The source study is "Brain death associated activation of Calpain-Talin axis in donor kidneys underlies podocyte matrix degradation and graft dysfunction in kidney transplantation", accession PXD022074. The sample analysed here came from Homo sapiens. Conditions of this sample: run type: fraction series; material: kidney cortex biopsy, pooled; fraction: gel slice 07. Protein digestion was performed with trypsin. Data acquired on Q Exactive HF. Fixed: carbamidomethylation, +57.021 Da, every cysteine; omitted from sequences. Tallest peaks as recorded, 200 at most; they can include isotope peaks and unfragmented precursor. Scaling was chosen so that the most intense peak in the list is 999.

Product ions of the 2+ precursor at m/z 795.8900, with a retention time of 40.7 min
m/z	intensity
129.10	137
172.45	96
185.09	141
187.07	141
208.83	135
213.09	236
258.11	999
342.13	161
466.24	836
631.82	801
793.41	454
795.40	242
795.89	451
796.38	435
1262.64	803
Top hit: ADAAPDEKVLDSGFR
Conf.: 90%
Monoisotopic mass: 1589.7686 Da
Bonds covered: 5 of 14
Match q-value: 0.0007
Taxon: Homo sapiens
Observed mass: 1589.765 Da
Assignments: 466.24 (y4), 793.41 (y7), 1262.64 (y11), 631.82 (y11++), 187.07 (b2), 258.11 (b3), 795.89 (prec++), 185.09 (int(PD-CO)), 213.09 (int(PD)), 342.13 (int(PDE))